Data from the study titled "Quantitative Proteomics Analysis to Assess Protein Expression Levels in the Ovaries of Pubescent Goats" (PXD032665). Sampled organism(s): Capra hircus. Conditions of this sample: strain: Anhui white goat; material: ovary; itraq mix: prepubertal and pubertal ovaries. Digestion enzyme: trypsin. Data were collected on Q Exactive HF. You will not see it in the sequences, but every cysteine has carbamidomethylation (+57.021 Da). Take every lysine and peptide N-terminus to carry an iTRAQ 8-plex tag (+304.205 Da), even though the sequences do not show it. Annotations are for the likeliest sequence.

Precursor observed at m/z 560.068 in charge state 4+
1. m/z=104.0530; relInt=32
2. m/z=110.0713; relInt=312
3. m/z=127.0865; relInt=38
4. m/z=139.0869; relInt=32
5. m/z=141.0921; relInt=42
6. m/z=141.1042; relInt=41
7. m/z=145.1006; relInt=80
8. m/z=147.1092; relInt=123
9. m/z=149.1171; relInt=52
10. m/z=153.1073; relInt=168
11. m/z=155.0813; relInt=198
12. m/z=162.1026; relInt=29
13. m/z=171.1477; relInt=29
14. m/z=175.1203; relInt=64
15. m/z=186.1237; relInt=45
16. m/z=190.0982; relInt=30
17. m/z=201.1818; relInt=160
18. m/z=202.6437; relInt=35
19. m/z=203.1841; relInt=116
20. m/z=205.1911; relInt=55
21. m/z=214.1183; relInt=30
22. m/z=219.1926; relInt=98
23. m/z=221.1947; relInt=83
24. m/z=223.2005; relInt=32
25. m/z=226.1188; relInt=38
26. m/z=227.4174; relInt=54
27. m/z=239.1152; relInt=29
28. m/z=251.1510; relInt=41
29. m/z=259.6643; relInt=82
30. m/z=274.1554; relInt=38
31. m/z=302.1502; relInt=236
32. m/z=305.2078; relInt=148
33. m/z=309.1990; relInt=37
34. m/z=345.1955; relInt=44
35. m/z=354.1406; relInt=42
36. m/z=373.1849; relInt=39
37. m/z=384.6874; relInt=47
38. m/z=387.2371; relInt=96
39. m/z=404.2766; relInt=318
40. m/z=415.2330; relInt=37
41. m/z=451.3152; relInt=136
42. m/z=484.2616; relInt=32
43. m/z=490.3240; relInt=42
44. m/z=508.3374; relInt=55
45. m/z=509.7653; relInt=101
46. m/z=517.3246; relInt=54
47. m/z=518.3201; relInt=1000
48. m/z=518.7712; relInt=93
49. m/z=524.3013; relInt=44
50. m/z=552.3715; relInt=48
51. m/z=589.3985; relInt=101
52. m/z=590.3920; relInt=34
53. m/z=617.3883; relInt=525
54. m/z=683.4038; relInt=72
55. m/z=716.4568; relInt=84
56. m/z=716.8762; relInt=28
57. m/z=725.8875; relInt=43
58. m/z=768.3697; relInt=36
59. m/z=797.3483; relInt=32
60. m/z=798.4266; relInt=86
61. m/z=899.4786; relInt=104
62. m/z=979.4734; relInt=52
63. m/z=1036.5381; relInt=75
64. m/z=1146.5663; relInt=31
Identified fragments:
y1	451.32
y2	552.37
y3	683.40
y4	798.43
y5	899.48
y6	1036.54
y6++	518.77
y10++	725.89
y10+++	484.26
b1	404.28
b2	518.32
b3	617.39
b4	716.46
y6-H2O++	509.77
y10-H2O++	716.88
a2	490.32
a3	589.40
int. PG-CO	127.09
int. PG	155.08
int. NV-CO	186.12
int. NV	214.12
int. APG	226.12
int. IH	251.15
int. PGF	302.15
int. HTD	354.14
int. APGF	373.18
int. PGFI	415.23
imm M	104.05
imm H	110.07
Possible sequences:
* VNVVAPGFIHTDMTK, 99%
Elemental formula: C87[13C]14H165N25[15N]2O27S
Bonds covered: 11 of 14
Observed mass: 2236.243 Da
Order taken from the database: P6-I9